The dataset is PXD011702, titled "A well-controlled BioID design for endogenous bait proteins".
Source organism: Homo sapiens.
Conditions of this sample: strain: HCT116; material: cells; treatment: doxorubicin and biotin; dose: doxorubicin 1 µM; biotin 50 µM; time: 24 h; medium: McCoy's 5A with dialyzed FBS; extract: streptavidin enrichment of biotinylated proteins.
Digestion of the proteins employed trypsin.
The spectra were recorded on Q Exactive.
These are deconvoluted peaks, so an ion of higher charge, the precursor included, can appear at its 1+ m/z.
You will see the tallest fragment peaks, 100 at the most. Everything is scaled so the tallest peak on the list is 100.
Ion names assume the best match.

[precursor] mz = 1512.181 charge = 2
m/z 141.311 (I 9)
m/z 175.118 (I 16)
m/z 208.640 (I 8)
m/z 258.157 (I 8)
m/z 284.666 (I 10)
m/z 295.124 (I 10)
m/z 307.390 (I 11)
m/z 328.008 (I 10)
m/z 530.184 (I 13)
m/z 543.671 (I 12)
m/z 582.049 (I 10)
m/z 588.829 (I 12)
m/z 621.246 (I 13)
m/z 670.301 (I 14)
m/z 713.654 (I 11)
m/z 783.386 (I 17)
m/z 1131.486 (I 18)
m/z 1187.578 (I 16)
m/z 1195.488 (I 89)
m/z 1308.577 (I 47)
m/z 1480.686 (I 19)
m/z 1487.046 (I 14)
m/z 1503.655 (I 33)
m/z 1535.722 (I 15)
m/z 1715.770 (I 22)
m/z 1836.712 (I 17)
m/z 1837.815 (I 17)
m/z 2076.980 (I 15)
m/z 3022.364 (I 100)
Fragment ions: 1195.488 (y11); 1308.577 (y12); 1503.655 (parent-NH3++); 1715.770 (b14); 1131.486 (y11-CH4SO); 783.386 (b7); 1187.578 (b10); 175.118 (y1); 1535.722 (y14); 670.301 (b6); 621.246 (y5)
Possible sequences:
  LPESENLQEFWDNLIGGVDM(+15.99)VTDDDR | 90%
PTMs: oxidation on M20
Chemical formula: C129H195N33O49S
Calculated mass: 3022.3502 Da
Intensity explained: 49%
Bond coverage: 8 of 25
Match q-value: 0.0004
Protein match: Fatty acid synthase (FASN, P49327)
Residues: 13-38